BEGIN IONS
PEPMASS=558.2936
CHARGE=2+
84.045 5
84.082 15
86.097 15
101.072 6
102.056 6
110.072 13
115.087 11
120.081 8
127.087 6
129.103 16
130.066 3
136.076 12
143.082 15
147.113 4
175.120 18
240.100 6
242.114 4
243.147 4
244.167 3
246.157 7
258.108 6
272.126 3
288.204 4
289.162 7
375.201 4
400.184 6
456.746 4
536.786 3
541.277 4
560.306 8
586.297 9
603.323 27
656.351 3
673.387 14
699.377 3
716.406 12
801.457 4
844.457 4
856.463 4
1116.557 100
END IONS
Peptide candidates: {"AAEQIGK[Carbamyl]EAR": "probable"}
Monoisotopic mass: 1114.5731 Da
Bond coverage: 7 of 9
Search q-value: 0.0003
Neutral mass: 1114.573 Da
Annotation: {"y5": 603.323, "y1": 175.120, "b2": 143.082, "imm(L/I)": 86.097, "y6": 716.406, "a2": 115.087, "y5-NH3": 586.297, "y2": 246.157, "imm(E)": 102.056, "imm(Q)": 101.072, "b4": 400.184, "imm(E-H2O)": 84.045, "y3": 375.201, "y6-NH3": 699.377, "b3": 272.126}

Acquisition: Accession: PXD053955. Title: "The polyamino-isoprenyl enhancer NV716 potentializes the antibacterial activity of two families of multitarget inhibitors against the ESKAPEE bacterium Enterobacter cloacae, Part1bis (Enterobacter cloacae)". Sample species: Enterobacter cloacae. Recorded for this sample: strain: ATCC 23355; material: cell lysate; extract: streptavidin enrichment of click-labelled proteins. Cleaved with trypsin. Instrument = Q Exactive Plus. Charge deconvolution was applied to those fragments whose charge was readable.